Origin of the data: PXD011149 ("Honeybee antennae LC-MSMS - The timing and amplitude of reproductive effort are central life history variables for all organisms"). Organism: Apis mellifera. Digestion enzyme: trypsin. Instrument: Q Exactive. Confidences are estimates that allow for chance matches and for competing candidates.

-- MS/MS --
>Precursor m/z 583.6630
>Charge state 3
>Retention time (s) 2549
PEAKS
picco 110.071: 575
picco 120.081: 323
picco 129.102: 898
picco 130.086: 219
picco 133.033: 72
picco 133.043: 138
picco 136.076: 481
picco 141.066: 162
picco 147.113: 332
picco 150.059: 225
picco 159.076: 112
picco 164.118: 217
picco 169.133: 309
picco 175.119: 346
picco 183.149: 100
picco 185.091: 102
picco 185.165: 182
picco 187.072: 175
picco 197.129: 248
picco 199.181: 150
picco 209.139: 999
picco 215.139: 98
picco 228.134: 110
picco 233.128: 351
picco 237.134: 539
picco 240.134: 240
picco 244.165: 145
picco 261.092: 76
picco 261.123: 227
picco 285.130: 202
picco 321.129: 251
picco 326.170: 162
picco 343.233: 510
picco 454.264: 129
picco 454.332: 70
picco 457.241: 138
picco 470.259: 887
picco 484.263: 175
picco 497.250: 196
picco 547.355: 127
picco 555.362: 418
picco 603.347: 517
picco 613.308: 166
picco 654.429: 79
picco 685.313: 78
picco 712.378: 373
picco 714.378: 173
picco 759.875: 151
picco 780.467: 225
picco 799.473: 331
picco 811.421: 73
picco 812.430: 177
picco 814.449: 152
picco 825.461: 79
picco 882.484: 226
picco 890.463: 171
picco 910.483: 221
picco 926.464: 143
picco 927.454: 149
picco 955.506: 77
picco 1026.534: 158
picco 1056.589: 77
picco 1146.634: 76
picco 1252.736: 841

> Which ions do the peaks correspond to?
y1	147.113
y3	343.233
y5	603.347
y7	799.473
y11	1252.736
b2	237.134
b4	497.250
b10	1146.634
y1-H2O	129.102
y1-NH3	130.086
a2	209.139
PVE internal	326.170
PVEK internal	454.264
VPYP internal	457.241
PYPVEK internal	714.378
imm H	110.071
imm Y	136.076

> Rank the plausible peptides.
HVPYPVEKPVPYPVK - high, 98%
Probably co-isolated: ADDPSAYVDVVETAHR, 3+, precursor 582.28. Ions: y1 175.119, b2 187.072, y4 484.263, y5 613.308, y6 712.378, y8 926.464